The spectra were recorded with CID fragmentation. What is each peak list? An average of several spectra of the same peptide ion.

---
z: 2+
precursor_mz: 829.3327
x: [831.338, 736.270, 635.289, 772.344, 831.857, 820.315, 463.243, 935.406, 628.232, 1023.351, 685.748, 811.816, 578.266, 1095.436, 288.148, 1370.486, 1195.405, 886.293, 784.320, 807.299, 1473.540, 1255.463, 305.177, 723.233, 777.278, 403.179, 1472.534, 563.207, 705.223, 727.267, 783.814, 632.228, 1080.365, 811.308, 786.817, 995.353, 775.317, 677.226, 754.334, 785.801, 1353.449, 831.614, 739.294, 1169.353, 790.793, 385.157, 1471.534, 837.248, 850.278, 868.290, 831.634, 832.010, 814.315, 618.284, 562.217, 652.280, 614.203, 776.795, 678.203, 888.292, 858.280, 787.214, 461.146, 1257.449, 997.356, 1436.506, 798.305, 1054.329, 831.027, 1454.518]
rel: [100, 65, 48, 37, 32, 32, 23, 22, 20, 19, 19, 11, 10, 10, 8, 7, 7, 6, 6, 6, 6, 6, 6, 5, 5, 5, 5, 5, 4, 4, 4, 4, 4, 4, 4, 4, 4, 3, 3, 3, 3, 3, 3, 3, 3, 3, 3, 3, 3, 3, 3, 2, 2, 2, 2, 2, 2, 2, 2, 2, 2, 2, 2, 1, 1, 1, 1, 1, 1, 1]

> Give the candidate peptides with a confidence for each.
SVTDC(+57.02)C(+57.02)YHGDGTTGK
Probability: 0.99
Next best: none found

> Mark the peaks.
{"305.177": "y3+", "463.243": "y5+", "578.266": "y6+", "635.289": "y7+", "772.344": "y8+", "935.406": "y9+", "1095.436": "y10+", "1255.463": "y11+", "628.232": "y11++", "1370.486": "y12+", "685.748": "y12++", "1471.534": "y13+", "736.270": "y13++", "785.801": "y14++", "288.148": "b3+", "403.179": "b4+", "563.207": "b5+", "723.233": "b6+", "886.293": "b7+", "1023.351": "b8+", "1080.365": "b9+", "1195.405": "b10+", "1353.449": "b12+", "677.226": "b12++", "1454.518": "b13+", "754.334": "y8-H2O+", "727.267": "y13-H2O++", "776.795": "y14-H2O++", "705.223": "b6-H2O+", "868.290": "b7-H2O+", "1436.506": "b13-H2O+", "995.353": "a8+", "820.315": "prec-H2O++", "461.146": "int. C(+57.02)YH", "1472.534": "y13+ isotope", "1473.540": "y13+ 2nd isotope"}

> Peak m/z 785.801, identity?
The ion y14++ gives the peak at m/z 785.801; it corresponds to the last 14 residues (VTDCCYHGDGTTGK), charge 2+.

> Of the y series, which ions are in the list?
y3, y5, y6, y7, y8, y9, y10, y11, y12, y13 and y14.

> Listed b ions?
b3, b4, b5, b6, b7, b8, b9, b10, b12 and b13.